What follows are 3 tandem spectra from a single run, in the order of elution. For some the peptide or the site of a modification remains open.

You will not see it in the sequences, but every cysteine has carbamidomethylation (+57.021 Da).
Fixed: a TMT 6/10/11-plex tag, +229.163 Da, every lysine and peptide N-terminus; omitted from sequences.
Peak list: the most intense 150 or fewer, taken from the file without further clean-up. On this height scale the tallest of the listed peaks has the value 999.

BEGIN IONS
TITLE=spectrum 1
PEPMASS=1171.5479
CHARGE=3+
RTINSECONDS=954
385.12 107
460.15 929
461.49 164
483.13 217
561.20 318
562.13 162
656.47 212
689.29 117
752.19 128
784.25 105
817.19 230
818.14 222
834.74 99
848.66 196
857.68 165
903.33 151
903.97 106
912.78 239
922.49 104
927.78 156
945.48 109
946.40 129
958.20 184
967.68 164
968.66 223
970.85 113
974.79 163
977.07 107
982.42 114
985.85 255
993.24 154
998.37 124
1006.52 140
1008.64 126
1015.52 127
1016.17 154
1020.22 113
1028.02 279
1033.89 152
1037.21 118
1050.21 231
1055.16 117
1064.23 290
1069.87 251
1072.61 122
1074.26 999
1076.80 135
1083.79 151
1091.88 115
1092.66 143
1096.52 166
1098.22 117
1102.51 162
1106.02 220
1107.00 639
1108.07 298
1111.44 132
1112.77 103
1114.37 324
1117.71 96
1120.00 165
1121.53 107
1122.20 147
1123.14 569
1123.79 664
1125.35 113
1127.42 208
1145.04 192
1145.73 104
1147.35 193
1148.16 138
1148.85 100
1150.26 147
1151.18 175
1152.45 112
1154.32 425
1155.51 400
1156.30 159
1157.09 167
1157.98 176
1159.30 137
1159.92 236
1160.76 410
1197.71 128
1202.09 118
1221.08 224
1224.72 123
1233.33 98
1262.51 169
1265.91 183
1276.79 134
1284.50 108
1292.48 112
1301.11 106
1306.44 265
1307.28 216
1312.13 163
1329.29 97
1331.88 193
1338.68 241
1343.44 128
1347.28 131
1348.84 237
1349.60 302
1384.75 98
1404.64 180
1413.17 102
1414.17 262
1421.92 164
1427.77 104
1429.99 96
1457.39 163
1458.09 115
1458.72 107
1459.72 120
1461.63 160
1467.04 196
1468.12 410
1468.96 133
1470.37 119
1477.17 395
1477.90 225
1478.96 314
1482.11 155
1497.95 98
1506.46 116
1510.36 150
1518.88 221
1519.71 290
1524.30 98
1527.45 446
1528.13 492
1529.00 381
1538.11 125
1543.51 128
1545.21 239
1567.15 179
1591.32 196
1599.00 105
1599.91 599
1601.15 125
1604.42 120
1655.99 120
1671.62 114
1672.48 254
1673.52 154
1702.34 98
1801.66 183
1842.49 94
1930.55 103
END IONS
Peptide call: SPS[Phospho]PPQQQQQQQQQQQQQQQQQTPGMR - moderate, 80%; alternatively S[Phospho]PSPPQQQQQQQQQQQQQQQQQTPGMR - very low, 10%
Positional isomers that this scan does not fully resolve.
Interpreted peaks (best match): y4 at 460.15 | b23^2 at 1527.45 | b22^2 at 1477.17 | y5 at 561.20 | b20^2 at 1348.84 | y24^2 at 1467.04 | y14^2 at 857.68 | b6 at 903.33 | b16^2 at 1092.66 | b25^2 at 1604.42 | y6 at 689.29 | b12 at 1671.62 | y8 at 945.48 | b19^2 at 1284.50 | y26^2 at 1599.00 | b22-H3PO4^2 at 1427.77

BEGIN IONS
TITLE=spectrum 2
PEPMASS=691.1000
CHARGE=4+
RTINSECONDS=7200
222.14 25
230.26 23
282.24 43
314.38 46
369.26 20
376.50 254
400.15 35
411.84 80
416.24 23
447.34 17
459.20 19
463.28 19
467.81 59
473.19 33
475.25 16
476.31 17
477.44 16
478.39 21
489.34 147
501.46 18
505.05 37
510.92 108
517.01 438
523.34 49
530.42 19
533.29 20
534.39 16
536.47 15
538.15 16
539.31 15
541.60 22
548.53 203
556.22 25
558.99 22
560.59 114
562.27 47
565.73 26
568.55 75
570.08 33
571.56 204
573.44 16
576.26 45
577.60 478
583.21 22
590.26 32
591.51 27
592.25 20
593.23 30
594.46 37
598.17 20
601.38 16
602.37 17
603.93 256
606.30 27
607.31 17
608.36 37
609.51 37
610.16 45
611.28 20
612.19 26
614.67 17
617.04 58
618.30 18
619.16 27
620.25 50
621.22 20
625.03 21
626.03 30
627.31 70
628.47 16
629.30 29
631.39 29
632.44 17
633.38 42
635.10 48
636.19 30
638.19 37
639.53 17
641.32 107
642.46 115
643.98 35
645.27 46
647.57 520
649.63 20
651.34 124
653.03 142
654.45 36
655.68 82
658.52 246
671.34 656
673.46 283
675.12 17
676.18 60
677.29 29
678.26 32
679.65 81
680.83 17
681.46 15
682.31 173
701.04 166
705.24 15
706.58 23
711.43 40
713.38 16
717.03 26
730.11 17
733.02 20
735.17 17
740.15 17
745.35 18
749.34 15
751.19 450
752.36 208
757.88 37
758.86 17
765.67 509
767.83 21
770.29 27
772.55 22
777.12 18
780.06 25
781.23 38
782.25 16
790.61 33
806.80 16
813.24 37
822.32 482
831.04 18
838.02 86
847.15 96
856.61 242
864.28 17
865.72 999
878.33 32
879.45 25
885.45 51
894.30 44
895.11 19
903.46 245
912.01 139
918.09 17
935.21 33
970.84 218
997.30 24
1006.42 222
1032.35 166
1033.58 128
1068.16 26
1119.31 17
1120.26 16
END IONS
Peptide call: ADGPRPSLDYVELSPLAPSS[Phospho]PQR - moderate, 80%; alternatively ADGPRPSLDYVELSPLAPS[Phospho]SPQR - very low, 20%
Positional isomers that this scan does not fully resolve.
Interpreted peaks (best match): b14^2 at 865.72 | b12^2 at 765.67 | y7 at 822.32 | y6 at 751.19 | y9^2 at 517.01 | b14-H2O^2 at 856.61 | b8-NH3 or b17^2 at 1006.42 | b16^2 at 970.84 | y6 13C at 752.36 | b11^2 at 701.04 | y9 at 1032.35 | b10^2 at 651.34 | y3 at 400.15 | b3 at 473.19 | y5-H3PO4 at 556.22 | b2 at 416.24

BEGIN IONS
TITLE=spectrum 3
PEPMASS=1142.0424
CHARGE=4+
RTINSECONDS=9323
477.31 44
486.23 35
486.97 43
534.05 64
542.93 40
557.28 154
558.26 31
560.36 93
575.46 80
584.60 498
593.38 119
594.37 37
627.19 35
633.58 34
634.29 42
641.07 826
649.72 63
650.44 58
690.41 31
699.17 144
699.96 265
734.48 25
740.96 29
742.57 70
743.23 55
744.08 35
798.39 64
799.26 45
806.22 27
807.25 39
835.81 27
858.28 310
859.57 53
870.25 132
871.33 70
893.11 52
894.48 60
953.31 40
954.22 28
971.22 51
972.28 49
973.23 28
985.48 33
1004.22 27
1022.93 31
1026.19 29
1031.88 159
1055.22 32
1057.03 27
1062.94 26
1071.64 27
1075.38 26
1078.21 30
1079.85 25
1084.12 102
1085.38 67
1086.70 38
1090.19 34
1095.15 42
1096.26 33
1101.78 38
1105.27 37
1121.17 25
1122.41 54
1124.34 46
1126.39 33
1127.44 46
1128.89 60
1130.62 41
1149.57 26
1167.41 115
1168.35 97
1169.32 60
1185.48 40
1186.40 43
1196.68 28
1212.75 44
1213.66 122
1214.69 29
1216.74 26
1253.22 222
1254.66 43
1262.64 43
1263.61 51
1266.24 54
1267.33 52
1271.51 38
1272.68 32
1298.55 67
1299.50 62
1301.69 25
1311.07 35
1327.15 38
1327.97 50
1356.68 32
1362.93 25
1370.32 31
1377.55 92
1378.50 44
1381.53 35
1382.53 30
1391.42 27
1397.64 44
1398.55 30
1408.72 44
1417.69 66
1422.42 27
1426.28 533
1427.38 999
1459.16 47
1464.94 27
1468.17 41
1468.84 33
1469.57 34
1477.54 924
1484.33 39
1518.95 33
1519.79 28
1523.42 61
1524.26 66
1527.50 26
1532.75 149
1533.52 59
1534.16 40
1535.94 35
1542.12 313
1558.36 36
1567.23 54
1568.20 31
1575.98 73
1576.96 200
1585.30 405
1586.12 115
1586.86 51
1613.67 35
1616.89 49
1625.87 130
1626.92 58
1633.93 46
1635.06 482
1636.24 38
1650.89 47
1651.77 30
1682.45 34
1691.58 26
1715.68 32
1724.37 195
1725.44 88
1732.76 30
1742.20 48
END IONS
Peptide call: VVEPSETLTIVSETPTEVHPEPS[Phospho]PSTMDFPESSTTDVQR - low, 55%; alternatively VVEPSETLTIVSETPTEVHPEPSPS[Phospho]TMDFPESSTTDVQR - very low, 15%; alternatively VVEPSETLTIVSETPTEVHPEPSPST[Phospho]MDFPESSTTDVQR - very low, 10%; alternatively VVEPSETLTIVSETPTEVHPEPSPSTMDFPESSTT[Phospho]DVQR - very low, 5%
Positional isomers that this scan does not fully resolve.
Interpreted peaks (best match): y26-H3PO4^2 or b25-H3PO4^2 at 1427.38 | y25^2 at 1426.28 | y29-H3PO4^2 at 1585.30 | b3 at 557.28 | b11^2 at 699.17 | b6 at 870.25 | y22-H3PO4^2 at 1213.66 | b9^2 at 593.38 | b9-H2O at 1167.41 | b9-H2O 13C at 1168.35 | y10^2 at 560.36 | y24^2 at 1377.55 | b6 13C at 871.33 | b10 at 1298.55 | b10 13C at 1299.50 | b11 at 1397.64 | b9 at 1185.48 | y12 at 1381.53 | b3 13C at 558.26 | b11 13C at 1398.55 | y12 13C at 1382.53 | y7 at 806.22

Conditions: The sample comes from Mus musculus. Urea lysis, reduction/alkylation, Lys-C/trypsin digestion, TMT16plex (heart, kidney) or TMT11plex (liver) labelling with pooled reference channel, Fe-NTA phosphopeptide enrichment; nanoLC on Orbitrap Eclipse/Lumos, SPS-MS3, FAIMS. Recorded for this sample: strain: Collaborative Cross strains (mixed in multiplex); material: liver; treatment: fasted 6 hours; extract: Fe-NTA phosphopeptide enrichment; multiplexed samples: male and female mice of 58 Collaborative Cross strains plus pooled reference. Digest: trypsin. Fragmentation mode: CID. Expect fragment mass errors of up to 0.5 m/z.